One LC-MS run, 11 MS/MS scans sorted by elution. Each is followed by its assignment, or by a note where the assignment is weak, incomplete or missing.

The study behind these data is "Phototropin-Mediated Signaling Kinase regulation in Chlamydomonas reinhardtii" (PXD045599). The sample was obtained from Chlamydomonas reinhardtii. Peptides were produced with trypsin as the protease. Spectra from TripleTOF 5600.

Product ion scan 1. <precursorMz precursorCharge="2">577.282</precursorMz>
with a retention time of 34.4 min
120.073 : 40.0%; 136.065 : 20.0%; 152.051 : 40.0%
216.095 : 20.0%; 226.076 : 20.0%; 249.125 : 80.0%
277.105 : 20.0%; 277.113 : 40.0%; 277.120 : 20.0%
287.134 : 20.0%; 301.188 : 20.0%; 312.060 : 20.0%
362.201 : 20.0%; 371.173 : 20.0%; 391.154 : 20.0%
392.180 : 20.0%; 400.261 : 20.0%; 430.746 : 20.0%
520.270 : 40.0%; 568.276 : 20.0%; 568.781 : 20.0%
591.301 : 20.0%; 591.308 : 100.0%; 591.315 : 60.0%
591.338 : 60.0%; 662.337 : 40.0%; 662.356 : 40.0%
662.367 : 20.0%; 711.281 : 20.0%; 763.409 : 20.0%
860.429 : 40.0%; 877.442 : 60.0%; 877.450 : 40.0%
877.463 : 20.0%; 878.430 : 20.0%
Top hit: FENTAATGGTGK (high)
Interpreted peaks:
ion	m/z
y_4	362.201
y_6	520.270
y_7	591.308
y_8	662.356
y_9	763.409
y_10	877.442
b_2	277.120
b_3	391.154
a_2	249.125
prec-H2O(2+)	568.276
internal NTA	287.134
prec-H2O(2+) M+1	568.781

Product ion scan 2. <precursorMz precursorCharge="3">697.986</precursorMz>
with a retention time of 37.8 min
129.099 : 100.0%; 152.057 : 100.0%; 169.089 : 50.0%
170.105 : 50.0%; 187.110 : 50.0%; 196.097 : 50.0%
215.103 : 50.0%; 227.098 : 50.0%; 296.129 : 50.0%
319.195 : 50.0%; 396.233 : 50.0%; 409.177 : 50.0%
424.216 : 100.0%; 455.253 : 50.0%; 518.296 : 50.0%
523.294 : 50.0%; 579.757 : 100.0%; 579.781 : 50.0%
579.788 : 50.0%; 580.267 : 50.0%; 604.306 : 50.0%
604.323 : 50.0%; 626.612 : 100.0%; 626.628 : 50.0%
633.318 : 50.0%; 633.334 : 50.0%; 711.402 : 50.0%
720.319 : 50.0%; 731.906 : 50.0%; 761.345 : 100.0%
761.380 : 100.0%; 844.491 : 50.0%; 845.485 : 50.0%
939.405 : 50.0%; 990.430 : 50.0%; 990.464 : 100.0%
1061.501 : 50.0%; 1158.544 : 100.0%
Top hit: VDPTKS(ph)PEPAGGDGADAQATK (medium); alternatively VDPT(ph)KSPEPAGGDGADAQATK (very low)
Positional isomers that this scan does not fully resolve.
Interpreted peaks under the best match:
ion	m/z
y_3	319.195
y_5	518.296
y_6	633.318
y_8	761.380
y_11	990.464
y_12	1061.501
y_13	1158.544
y_13(2+)	579.781
y_19(2+)	939.405
y_19(3+)	626.612
b_2	215.103
b_5-H2O	523.294
a_2	187.110

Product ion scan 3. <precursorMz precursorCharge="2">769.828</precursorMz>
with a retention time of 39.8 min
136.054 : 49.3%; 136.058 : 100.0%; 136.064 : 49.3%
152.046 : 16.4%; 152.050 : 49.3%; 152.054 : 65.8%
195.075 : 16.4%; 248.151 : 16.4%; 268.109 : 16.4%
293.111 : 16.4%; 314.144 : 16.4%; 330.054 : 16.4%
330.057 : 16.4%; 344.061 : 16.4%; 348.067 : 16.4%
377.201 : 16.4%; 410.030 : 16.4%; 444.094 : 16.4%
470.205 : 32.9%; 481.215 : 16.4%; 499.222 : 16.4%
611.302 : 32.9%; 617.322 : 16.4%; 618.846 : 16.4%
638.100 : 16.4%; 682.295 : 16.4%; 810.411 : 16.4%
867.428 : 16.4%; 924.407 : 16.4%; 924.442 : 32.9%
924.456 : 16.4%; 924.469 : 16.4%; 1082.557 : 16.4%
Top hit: STTSS(ph)AGGGAAAYETK (very low); alternatively STTS(ph)SAGGGAAAYETK (very low); alternatively S(ph)TTSSAGGGAAAYETK (very low); alternatively ST(ph)TSSAGGGAAAYETK (very low)
Positional isomers that this scan does not fully resolve.
Interpreted peaks under the best match:
ion	m/z
y_3	377.201
y_5	611.302
y_8	810.411
y_9	867.428
y_10	924.442

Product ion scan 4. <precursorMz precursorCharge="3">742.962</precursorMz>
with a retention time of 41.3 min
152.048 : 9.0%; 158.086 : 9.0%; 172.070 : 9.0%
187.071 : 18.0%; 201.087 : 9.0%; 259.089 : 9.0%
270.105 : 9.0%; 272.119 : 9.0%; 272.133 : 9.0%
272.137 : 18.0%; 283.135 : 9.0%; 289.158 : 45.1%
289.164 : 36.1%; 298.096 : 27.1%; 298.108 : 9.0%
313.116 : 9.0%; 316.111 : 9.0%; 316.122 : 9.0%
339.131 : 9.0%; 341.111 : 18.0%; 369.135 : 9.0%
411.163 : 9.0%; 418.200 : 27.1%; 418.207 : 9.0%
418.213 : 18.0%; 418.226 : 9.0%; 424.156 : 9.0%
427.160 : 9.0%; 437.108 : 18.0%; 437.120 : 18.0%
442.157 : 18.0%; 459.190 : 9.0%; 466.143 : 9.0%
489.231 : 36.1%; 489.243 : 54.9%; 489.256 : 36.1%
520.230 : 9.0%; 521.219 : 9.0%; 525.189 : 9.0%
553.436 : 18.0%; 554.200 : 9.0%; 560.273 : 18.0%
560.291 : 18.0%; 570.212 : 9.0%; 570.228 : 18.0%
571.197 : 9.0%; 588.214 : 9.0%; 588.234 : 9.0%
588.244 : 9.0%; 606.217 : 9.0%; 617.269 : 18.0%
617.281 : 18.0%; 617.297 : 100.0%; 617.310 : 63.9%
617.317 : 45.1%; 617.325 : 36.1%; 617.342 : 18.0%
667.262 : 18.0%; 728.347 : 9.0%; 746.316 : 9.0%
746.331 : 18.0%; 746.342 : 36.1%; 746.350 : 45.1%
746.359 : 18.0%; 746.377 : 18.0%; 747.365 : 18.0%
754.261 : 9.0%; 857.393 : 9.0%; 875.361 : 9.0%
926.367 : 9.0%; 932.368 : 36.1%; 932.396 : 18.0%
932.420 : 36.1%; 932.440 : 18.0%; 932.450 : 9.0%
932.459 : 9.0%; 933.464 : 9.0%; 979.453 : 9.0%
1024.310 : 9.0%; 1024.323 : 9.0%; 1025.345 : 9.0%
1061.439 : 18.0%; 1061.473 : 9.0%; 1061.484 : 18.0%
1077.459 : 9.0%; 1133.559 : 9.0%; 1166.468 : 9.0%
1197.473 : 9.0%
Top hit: TANGDEPS(ph)GDAAEGEEGAAEGGR (fairly high)
Interpreted peaks:
ion	m/z
y_3	289.164
y_4	418.207
y_5	489.243
y_6	560.273
y_7	617.297
y_8	746.342
y_10	932.396
y_11	1061.439
b_5	459.190
b_6	588.234
b_10	1024.323
y_3-NH3	272.137
y_6-NH3(2+)	272.133
b_3-NH3	270.105
b_5-NH3	442.157
b_6-H2O	570.212
b_6-NH3	571.197
b_7-H2O	667.262
b_10-H3PO4	926.367
b_13-H3PO4	1197.473
internal EGE	316.111
internal PS(ph)GD	437.108

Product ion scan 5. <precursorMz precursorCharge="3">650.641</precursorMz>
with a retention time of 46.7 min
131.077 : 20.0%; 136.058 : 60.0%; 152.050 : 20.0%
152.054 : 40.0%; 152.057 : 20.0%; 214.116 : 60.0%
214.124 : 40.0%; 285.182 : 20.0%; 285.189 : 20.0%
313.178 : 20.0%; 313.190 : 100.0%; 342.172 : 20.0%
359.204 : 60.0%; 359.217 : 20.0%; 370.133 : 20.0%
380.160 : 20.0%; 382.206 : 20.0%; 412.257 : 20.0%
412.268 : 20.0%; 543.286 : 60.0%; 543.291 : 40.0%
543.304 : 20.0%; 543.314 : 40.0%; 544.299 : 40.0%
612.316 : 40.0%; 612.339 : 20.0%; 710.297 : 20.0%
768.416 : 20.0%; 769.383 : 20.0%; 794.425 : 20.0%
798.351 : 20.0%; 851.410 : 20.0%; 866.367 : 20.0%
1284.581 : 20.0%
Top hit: VNVVSADGGNGNGVS(ph)PSPSR (fairly high)
Interpreted peaks:
ion	m/z
y_3	359.204
y_5	543.291
y_6	710.297
y_8	866.367
b_2	214.116
b_3	313.190
b_4	412.257
y_3-NH3	342.172
y_6-H3PO4	612.316
a_3	285.189

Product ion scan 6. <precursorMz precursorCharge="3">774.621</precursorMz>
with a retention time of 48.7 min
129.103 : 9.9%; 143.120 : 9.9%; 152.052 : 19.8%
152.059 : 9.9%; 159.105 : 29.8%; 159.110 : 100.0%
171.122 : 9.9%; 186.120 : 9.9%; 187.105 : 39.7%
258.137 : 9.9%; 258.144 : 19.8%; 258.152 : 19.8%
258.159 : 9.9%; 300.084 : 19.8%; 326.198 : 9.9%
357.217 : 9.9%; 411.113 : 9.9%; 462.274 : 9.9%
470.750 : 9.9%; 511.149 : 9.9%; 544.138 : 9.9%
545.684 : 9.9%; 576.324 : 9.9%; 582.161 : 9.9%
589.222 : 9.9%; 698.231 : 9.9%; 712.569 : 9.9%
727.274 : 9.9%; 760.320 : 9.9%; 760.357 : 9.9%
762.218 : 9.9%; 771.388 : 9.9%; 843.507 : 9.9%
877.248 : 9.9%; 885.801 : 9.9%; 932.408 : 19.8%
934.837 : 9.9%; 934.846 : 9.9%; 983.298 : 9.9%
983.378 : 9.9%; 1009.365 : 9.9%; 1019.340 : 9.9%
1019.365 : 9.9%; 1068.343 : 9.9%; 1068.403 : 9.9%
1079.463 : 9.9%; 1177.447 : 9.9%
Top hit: SVAVDS(ph)DEDM(ox)FGDS(ph)DDEGKK (fairly high)
Interpreted peaks:
ion	m/z
y_10	1177.447
y_10(2+)	589.222
y_16(2+)	983.298
y_18(2+)	1068.343
y_18(3+)	712.569
b_2	187.105
b_3	258.144
b_4	357.217
y_1-H2O	129.103
y_7-H3PO4	760.357
y_9-H3PO4	932.408
y_10-H3PO4	1079.463
y_18-H3PO4(2+)	1019.365
a_2	159.110

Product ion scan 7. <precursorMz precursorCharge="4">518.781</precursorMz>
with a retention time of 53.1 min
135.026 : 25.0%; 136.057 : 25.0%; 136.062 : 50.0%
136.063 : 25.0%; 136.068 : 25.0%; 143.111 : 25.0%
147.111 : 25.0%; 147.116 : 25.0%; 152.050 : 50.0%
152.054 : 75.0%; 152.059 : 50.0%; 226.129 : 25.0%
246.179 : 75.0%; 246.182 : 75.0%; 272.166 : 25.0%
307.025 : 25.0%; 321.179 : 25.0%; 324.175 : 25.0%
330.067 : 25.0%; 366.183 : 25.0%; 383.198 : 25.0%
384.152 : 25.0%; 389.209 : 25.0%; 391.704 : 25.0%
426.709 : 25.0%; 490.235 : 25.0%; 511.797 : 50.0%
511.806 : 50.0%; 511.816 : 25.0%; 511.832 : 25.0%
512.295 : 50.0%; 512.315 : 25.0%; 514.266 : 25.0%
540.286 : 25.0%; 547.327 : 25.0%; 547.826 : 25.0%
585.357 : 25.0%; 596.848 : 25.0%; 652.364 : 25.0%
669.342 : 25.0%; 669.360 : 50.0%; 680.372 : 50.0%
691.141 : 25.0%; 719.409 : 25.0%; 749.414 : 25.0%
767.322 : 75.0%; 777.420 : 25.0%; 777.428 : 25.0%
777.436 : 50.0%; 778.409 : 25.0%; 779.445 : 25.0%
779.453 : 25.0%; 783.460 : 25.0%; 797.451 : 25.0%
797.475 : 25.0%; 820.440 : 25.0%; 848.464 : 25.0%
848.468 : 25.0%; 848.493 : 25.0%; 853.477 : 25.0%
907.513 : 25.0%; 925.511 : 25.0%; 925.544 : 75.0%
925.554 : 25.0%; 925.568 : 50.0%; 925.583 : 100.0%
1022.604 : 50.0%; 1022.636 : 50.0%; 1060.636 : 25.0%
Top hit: KRDS(ph)AELVAPPSRPLEVK (high)
Interpreted peaks:
ion	m/z
y_1	147.111
y_2	246.182
y_5	585.357
y_8	925.544
y_9	1022.604
y_9(2+)	511.806
y_10(2+)	547.327
y_11(2+)	596.848
b_6	767.322
b_6(2+)	384.152
b_8(2+)	490.235
b_3-NH3	383.198
b_5-H3PO4	540.286
b_6-H3PO4	669.342
b_7-H3PO4(2+)	391.704
prec-H2O(4+)	514.266
internal PSRPLE	680.372
y_10(2+) M+1	547.826

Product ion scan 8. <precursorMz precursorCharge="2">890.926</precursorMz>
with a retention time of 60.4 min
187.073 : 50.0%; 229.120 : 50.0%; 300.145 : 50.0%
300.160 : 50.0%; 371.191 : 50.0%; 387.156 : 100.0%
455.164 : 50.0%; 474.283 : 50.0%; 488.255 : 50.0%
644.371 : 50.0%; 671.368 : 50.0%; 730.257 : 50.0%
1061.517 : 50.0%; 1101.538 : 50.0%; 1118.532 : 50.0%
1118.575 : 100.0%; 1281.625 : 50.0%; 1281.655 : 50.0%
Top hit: DAIAEYGTSNDVAEVAR (fairly high)
Interpreted peaks:
ion	m/z
y_6	644.371
y_10	1061.517
y_11	1118.532
y_12	1281.625
b_2	187.073
b_3	300.160
b_4	371.191
y_11-NH3	1101.538
internal EV	229.120

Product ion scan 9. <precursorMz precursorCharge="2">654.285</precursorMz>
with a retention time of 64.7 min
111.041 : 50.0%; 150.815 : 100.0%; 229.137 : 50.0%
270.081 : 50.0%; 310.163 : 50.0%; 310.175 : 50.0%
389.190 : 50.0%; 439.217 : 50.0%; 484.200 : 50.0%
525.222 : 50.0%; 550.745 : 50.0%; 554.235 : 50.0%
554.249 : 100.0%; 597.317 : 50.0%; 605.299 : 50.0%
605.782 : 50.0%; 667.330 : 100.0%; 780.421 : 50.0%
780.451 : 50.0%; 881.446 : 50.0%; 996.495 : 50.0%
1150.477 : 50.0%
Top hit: S(ph)SGDTLLDEYK (medium); alternatively SS(ph)GDTLLDEYK (very low)
Positional isomers that this scan does not fully resolve.
Interpreted peaks under the best match:
ion	m/z
y_2	310.175
y_3	439.217
y_4	554.249
y_5	667.330
y_6	780.421
y_7	881.446
y_8	996.495

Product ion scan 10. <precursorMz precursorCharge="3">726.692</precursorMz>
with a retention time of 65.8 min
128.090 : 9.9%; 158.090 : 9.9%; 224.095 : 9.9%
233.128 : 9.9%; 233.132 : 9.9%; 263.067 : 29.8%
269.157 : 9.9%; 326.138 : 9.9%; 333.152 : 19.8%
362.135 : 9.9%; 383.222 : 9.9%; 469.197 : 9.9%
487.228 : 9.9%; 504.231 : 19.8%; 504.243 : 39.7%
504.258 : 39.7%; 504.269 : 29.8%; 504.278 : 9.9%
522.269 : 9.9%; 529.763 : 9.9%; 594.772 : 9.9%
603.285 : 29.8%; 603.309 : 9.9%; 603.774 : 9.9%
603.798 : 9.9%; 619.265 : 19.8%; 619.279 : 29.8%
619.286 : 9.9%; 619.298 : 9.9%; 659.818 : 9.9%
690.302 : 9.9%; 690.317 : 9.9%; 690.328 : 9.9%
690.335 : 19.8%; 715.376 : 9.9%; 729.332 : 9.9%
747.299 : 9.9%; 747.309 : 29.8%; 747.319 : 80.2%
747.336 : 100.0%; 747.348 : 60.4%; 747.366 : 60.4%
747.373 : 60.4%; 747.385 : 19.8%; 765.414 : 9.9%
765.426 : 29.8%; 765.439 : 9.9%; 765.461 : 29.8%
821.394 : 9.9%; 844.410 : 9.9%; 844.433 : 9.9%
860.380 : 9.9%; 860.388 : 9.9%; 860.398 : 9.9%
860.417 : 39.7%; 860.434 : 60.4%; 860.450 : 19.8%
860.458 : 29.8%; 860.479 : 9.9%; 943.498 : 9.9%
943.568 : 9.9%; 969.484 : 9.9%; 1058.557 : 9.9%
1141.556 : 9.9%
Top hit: M(ox)GKPATLEVDM(ox)IIGADGANSR (high)
Interpreted peaks:
ion	m/z
y_5	504.258
y_6	619.279
y_7	690.317
y_8	747.336
y_9	860.417
b_7	715.376
b_8	844.433
b_9	943.498
b_10(2+)	529.763
b_11(2+)	603.285
b_12(2+)	659.818
y_1-NH3	158.090
y_5-NH3	487.228
y_8-H2O	729.332
b_11-CH4SO	1141.556
b_11-NH3(2+)	594.772
internal VDM(ox)	362.135

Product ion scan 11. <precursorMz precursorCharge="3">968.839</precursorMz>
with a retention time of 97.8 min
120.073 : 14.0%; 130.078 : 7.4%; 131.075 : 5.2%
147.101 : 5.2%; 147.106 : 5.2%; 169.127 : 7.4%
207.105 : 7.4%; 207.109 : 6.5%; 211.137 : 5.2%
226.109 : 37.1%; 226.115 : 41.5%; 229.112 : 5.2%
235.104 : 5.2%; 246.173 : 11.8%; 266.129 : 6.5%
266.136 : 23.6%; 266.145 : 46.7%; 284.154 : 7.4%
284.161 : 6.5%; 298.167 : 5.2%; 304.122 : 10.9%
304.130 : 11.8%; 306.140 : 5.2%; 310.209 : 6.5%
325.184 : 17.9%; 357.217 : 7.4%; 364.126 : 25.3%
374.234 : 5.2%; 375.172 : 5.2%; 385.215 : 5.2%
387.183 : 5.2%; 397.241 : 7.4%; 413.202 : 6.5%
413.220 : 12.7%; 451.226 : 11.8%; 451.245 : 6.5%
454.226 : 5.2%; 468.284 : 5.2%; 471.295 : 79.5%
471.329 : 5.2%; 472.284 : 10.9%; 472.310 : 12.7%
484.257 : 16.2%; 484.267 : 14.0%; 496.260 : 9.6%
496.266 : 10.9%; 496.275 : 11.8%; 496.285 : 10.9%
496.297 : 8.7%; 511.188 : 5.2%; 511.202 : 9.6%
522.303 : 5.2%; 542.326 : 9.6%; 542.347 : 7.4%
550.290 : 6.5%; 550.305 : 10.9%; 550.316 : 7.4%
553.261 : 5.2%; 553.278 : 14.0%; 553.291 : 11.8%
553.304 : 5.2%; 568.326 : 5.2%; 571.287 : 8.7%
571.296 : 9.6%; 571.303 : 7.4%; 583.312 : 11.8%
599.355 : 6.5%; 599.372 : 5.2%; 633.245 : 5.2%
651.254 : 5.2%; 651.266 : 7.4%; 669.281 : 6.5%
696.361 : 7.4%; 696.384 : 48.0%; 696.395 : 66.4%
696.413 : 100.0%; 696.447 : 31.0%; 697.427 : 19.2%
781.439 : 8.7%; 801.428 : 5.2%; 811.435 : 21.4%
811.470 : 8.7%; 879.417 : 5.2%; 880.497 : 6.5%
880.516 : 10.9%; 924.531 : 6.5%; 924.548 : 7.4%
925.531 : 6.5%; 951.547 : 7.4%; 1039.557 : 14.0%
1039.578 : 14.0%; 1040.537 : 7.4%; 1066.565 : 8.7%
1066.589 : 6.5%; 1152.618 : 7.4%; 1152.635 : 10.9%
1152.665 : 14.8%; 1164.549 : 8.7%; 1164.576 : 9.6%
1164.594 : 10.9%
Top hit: S(ph)PVFASPLVADPVSFSALDLDPGAPQVK (high)
Interpreted peaks:
ion	m/z
y_3	374.234
y_4	471.295
y_5	542.326
y_6	599.355
y_7	696.395
y_8	811.435
y_9	924.531
y_10	1039.557
y_11	1152.618
b_3	364.126
b_4	511.202
b_8	879.417
b_11	1164.549
y_3-NH3	357.217
b_3-H3PO4	266.145
b_4-H3PO4	413.220
b_5-H3PO4	484.257
b_6-H3PO4	571.287
b_6-H2O	651.254
b_8-H3PO4	781.439
b_9-H3PO4	880.497
b_10-H3PO4	951.547
b_11-H3PO4	1066.565
internal PVS	284.161
internal PLVAD	496.275
internal PGAPQV	550.305
y_9 M+1	925.531